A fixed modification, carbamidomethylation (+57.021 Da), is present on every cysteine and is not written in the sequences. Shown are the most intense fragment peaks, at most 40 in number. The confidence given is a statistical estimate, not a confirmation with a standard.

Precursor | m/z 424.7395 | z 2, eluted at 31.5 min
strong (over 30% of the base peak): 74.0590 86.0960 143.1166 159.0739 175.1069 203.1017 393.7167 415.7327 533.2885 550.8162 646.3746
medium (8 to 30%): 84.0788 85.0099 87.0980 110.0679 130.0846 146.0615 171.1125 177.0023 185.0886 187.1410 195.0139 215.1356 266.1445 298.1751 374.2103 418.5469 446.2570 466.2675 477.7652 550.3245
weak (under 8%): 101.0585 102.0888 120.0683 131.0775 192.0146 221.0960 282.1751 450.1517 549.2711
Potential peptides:
* TTLSDLAK (fairly confident, 95%)
Modifications: none
Molecular formula: C36H65N9O14
Theoretical neutral mass: 847.4651 Da
Precursor mass error: -0.8 ppm
Share of listed intensity explained: 50%
Backbone bonds with an ion: 4 of 7
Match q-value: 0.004
Measured neutral mass: 847.464 Da
Specificity: one end was not made by the enzyme
Peak assignments:
m/z 446.2570: y4
m/z 533.2885: y5 +S
m/z 646.3746: y6 +L
m/z 374.2103: y7²⁺ +T
m/z 203.1017: b2 +TT
m/z 130.0846: y1-NH3
m/z 185.0886: b2-H2O
m/z 298.1751: b3-H2O
m/z 74.0590: a1
m/z 175.1069: a2
m/z 415.7327: prec-H2O²⁺
m/z 187.1410: internal TL-CO
m/z 215.1356: internal TL
m/z 84.0788: immonium K-NH3
m/z 86.0960: immonium L/I

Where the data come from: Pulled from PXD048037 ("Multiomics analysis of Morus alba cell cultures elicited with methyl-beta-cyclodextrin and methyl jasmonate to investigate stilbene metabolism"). Organism(s): Morus alba. Recorded for this sample: material: suspension culture cells; extract: total protein, phenol extraction, tryptic digest. Cleavage enzyme: trypsin. Acquired on 6550 iFunnel Q-TOF LC/MS with CID.